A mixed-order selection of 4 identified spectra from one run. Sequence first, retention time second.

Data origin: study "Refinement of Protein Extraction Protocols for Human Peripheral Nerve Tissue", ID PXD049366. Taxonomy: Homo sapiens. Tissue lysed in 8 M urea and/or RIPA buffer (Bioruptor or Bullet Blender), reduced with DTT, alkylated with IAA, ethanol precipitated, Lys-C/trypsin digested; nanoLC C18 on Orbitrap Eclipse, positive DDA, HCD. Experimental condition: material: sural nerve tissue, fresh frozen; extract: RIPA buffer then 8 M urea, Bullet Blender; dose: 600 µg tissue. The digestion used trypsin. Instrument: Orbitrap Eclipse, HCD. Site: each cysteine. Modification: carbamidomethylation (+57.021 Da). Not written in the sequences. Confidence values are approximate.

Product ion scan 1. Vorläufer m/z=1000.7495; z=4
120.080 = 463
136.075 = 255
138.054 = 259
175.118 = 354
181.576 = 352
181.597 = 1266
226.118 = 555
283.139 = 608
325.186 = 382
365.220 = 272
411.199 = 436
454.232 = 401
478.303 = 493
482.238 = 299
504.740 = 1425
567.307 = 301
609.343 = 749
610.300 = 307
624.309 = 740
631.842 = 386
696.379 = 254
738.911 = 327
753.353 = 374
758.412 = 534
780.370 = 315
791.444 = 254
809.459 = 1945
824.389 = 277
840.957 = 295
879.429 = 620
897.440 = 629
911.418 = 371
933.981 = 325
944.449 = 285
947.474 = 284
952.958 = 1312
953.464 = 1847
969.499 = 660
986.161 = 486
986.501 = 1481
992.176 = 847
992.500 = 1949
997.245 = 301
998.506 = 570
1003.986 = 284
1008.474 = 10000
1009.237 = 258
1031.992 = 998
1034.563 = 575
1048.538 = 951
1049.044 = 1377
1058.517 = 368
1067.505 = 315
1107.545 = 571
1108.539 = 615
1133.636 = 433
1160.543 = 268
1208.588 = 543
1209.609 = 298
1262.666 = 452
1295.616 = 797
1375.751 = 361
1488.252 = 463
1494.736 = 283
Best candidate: MPPLGISLPQVELTGFGEAGTPGQQAQSTVPSAEGTAGYR - 99%
Annotation:
| m/z | ion |
|---|---|
| 120.080 | immonium F |
| 136.075 | immonium Y |
| 175.118 | y_1 |
| 226.118 | int PQ |
| 283.139 | int PGQ |
| 325.186 | int PQV |
| 365.220 | int PPLG |
| 411.199 | int PGQQ |
| 454.232 | int PQVE |
| 478.303 | int PPLGI |
| 482.238 | int PGQQA |
| 504.740 | y_10^2+ |
| 609.343 | b_6 |
| 624.309 | y_6 |
| 696.379 | b_7 |
| 753.353 | y_7 |
| 791.444 | b_8-18 |
| 809.459 | b_8 |
| 824.389 | y_8 |
| 911.418 | y_9 |
| 944.449 | y_19-17^2+ |
| 952.958 | y_19^2+ |
| 953.464 | y_19^2+ isotope |
| 1008.474 | y_10 |
| 1031.992 | y_21^2+ |
| 1034.563 | b_10 |
| 1067.505 | y_22^2+ |
| 1107.545 | y_11 |
| 1108.539 | y_11 isotope |
| 1133.636 | b_11 |
| 1160.543 | y_24^2+ |
| 1208.588 | y_12 |
| 1295.616 | y_13 |
| 1375.751 | b_13 |
tR = 121.9 min

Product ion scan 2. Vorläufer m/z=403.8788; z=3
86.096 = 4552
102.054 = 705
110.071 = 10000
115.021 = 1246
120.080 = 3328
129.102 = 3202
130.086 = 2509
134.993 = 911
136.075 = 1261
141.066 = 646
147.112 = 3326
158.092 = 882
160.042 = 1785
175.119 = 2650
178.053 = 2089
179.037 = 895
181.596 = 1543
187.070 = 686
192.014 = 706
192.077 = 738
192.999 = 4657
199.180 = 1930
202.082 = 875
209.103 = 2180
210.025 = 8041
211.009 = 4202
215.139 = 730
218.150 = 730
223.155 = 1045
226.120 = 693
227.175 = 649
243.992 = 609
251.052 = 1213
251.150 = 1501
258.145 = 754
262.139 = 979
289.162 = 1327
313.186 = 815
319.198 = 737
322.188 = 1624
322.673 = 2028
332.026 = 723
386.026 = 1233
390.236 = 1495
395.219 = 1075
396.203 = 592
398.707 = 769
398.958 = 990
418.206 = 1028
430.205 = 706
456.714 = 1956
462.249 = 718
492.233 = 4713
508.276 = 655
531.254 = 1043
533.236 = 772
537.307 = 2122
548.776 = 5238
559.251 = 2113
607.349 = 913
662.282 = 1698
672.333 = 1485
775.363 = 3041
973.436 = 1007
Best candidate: ILAHLEDENR - 99%
Annotation:
| m/z | ion |
|---|---|
| 86.096 | immonium L/I |
| 102.054 | immonium E |
| 110.071 | immonium H |
| 158.092 | y_1-17 |
| 175.119 | y_1 |
| 199.180 | a_2 |
| 227.175 | b_2 |
| 289.162 | y_2 |
| 322.188 | int LAH |
| 418.206 | y_3 |
| 456.714 | y_7^2+ |
| 492.233 | y_8^2+ |
| 533.236 | y_4 |
| 548.776 | y_9^2+ |
| 662.282 | y_5 |
| 775.363 | y_6 |
tR = 40.2 min

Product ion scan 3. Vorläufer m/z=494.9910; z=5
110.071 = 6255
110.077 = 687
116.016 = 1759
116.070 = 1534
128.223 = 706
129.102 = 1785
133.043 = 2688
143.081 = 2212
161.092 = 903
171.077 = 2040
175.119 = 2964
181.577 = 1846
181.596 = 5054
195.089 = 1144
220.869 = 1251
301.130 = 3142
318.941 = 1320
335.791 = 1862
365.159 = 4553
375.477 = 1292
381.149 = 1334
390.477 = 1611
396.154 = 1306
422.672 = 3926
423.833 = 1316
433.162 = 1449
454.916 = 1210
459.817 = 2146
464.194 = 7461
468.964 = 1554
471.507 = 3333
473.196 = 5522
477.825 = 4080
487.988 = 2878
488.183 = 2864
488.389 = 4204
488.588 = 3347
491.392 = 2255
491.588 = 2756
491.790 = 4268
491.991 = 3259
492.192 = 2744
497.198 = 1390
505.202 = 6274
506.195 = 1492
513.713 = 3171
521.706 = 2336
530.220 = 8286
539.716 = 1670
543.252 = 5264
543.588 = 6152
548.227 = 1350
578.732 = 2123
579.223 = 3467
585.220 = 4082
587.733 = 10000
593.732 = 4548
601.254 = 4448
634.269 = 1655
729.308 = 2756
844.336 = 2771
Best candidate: STGHGGHCTNCQDNTDGAHCER - 99%
Annotation:
| m/z | ion |
|---|---|
| 110.071 | immonium H |
| 133.043 | immonium C(cam) |
| 161.092 | a_2 |
| 171.077 | b_2-18 |
| 175.119 | y_1 |
| 195.089 | int GH |
| 301.130 | y_4^2+ |
| 365.159 | y_6^2+ |
| 381.149 | int DGAH |
| 390.477 | b_11^3+ |
| 422.672 | y_7^2+ |
| 433.162 | b_12^3+ |
| 464.194 | y_3 |
| 471.507 | b_13^3+ |
| 473.196 | y_8^2+ |
| 488.183 | y_12^3+ |
| 491.392 | precursor-18^5+ |
| 491.588 | precursor-17^5+ |
| 491.790 | precursor-17^5+ isotope |
| 491.991 | precursor-17^5+ 2nd isotope |
| 492.192 | precursor-17^5+ 3rd isotope |
| 505.202 | b_10^2+ |
| 521.706 | y_9-17^2+ |
| 530.220 | y_9^2+ |
| 578.732 | y_10-18^2+ |
| 579.223 | y_10-17^2+ |
| 585.220 | b_11^2+ |
| 587.733 | y_10^2+ |
| 601.254 | y_4 |
| 634.269 | b_7 |
| 729.308 | y_6 |
| 844.336 | y_7 |
tR = 13.0 min

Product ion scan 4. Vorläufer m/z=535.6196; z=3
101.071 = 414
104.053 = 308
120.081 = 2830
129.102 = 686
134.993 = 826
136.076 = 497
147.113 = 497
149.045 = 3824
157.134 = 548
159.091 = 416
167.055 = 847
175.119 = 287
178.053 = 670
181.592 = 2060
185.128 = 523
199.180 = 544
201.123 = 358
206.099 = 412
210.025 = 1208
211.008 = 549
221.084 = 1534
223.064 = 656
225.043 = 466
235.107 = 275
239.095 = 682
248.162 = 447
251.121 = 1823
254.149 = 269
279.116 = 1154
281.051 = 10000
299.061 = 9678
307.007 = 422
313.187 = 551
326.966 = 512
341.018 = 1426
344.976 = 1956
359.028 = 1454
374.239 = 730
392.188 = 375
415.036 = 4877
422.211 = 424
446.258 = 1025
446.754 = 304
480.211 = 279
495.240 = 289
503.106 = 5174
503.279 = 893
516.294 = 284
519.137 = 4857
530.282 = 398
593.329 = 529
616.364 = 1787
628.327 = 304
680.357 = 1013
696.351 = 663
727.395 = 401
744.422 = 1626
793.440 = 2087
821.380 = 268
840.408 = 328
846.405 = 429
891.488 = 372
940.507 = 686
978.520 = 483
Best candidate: IAQWQSFQLEGGLK - 99%
Annotation:
| m/z | ion |
|---|---|
| 101.071 | immonium Q |
| 120.081 | immonium F |
| 129.102 | y_1-18 |
| 147.113 | y_1 |
| 157.134 | a_2 |
| 159.091 | immonium W |
| 185.128 | b_2 |
| 313.187 | b_3 |
| 374.239 | y_4 |
| 503.279 | y_5 |
| 616.364 | y_6 |
| 696.351 | b_6-18 |
| 727.395 | y_7-17 |
| 744.422 | y_7 |
| 891.488 | y_8 |
| 978.520 | y_9 |
Further peaks fit a co-eluting peptide: MFLSFPTTK (2+, m/z 536.28): y_2 248.162, b_2 279.116, y_4 446.258, y_5 593.329, y_6 680.357, y_7 793.440, y_8 940.507
tR = 100.1 min